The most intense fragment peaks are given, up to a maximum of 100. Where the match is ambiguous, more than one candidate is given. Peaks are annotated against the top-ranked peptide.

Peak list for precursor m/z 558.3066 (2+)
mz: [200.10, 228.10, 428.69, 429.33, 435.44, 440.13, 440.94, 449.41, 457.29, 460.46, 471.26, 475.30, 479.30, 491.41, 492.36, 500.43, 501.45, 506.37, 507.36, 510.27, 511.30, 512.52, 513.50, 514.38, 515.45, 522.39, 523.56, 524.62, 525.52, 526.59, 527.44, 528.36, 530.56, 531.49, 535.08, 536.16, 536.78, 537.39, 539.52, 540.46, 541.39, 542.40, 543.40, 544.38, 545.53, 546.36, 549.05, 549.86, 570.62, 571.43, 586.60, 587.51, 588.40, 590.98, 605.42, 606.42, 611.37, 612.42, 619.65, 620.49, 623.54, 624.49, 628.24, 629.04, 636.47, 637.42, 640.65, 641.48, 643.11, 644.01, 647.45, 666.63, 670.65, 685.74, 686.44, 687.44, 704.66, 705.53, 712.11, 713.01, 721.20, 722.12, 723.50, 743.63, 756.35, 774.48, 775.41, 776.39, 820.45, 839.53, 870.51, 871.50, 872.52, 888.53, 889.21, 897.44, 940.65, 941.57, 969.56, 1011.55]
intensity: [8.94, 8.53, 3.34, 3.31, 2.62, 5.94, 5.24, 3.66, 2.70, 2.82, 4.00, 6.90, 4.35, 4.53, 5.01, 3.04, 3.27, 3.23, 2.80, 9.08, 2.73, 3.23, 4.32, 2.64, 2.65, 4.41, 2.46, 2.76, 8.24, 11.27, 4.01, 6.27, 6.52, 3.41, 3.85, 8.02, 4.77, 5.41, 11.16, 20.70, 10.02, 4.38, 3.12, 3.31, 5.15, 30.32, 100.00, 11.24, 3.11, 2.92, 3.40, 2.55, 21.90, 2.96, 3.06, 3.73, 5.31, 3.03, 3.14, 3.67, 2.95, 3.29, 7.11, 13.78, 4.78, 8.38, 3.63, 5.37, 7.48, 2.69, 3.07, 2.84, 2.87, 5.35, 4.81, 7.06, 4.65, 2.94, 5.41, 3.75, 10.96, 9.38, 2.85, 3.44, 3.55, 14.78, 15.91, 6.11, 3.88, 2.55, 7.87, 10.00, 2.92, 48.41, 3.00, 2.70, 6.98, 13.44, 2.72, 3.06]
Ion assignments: 200.10: a2 | 228.10: b2 | 429.33: b4 | 457.29: y4-H2O | 475.30: y4 | 510.27: b5-H2O | 528.36: b5 | 549.05: p-H2O^2 | 588.40: y5 | 641.48: b6 | 687.44: y6 | 774.48: y7 | 871.50: y8-NH3 | 872.52: y8-NH3 13C | 888.53: y8 | 941.57: a9 | 969.56: b9
Peptide matches:
#1 NINSVIDNVK	0.99
Formula: C47H82N14O17; Error: +0.4 ppm; Share of listed intensity explained: 38%; Bonds covered: 6 of 9; Protein: L-aspartate oxidase (nadB, Q185P0); Residues: 382-391; Protein's organism: Clostridioides difficile; Order not shown by the fragments: N1-I2, D7-V9

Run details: Sample: Clostridioides difficile 630. Sample details: strain: 630Δerm; material: cells; extract: cytosolic protein fraction; medium: brain heart infusion (BHI) complex medium; time: late exponential phase; internal standard: 15N-labelled cells grown on 15N-CDCM. Protein digestion was performed with trypsin. Data were collected with CID fragmentation on LTQ Orbitrap Velos. Expect fragment mass errors of up to 0.5 m/z.